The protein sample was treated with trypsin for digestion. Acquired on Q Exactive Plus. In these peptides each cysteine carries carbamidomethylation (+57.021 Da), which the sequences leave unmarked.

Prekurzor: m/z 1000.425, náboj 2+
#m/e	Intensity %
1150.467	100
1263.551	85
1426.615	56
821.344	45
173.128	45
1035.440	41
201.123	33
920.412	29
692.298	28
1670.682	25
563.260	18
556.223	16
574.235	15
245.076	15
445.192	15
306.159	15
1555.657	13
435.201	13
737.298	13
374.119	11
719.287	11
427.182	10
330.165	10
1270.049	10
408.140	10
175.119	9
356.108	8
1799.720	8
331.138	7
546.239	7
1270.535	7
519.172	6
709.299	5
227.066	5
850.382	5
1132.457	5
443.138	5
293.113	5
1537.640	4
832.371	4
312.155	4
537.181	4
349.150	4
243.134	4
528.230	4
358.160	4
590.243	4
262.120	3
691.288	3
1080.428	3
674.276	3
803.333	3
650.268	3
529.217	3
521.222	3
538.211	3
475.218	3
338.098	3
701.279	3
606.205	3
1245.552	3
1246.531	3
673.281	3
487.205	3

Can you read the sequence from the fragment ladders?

Taking the precursor at m/z 1000.425 with its charge of 2+, we get a neutral mass of 1998.835 Da.

y ladder, read from the C-terminal end, beginning with water plus a proton (19.018):
y1 175.119: +156.101 = R
y2 306.159: +131.040 = M
y3 435.201: +129.042 = E
y4 563.260: +128.059 = Q
y5 692.298: +129.038 = E
y6 821.344: +129.046 = E
y7 920.412: +99.068 = V
y8 1035.440: +115.028 = D
y9 1150.467: +115.027 = D
y10 1263.551: +113.084 = L/I
y11 1426.615: +163.064 = Y
y12 1555.657: +129.042 = E
y13 1670.682: +115.025 = D
y14 1799.720: +129.038 = E
The last y ion falls 200.12 short of MH+, which corresponds to a mass that would fit L/I + S, or T + V

The b ladder begins at 1.007 (a proton) and is read from the N-terminus:
b2 201.123: +200.116 = a mass that would fit L/I + S, or T + V
b3 330.165: +129.042 = E
b4 445.192: +115.027 = D
b5 574.235: +129.043 = E
b6 737.298: +163.063 = Y
b7 850.382: +113.084 = L/I
b9 1080.428: +230.046 = maybe D + D

So far the sequence reads [200.116]EDEYLDDVEEQEMR, with masses in place of the unread parts. Mass does not tell L from I, so L stands for either.

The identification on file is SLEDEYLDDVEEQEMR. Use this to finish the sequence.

SL accounts for the 200.116 gap (calc. 200.116).
Calculated mass 1998.836 Da; observed 1998.835 Da.

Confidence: very strong
Fragment assignments: {"y9+": 1150.467, "y10+": 1263.551, "y11+": 1426.615, "y6+": 821.344, "a2+": 173.128, "y8+": 1035.440, "b2+": 201.123, "y7+": 920.412, "y5+": 692.298, "y13+": 1670.682, "y4+": 563.260, "b5-H2O+": 556.223, "b5+": 574.235, "internal ED": 245.076, "b4+": 445.192, "y2+": 306.159, "y12+": 1555.657, "y3+": 435.201, "b6+": 737.298, "internal EDE": 374.119, "b6-H2O+": 719.287, "b4-H2O+": 427.182, "b3+": 330.165, "internal DEY": 408.140, "y1+": 175.119, "internal EDE-H2O": 356.108, "y14+": 1799.720, "y4-NH3+": 546.239, "a6+": 709.299, "internal ED-H2O": 227.066, "b7+": 850.382, "y9-H2O+": 1132.457, "internal EY": 293.113, "y12-H2O+": 1537.640, "b7-H2O+": 832.371, "b3-H2O+": 312.155, "internal EDEY": 537.181, "internal LE": 243.134, "internal LED": 358.160, "b9+": 1080.428, "y6-H2O+": 803.333, "internal DEYL": 521.222, "y10-NH3+": 1246.531, "internal LEDE": 487.205}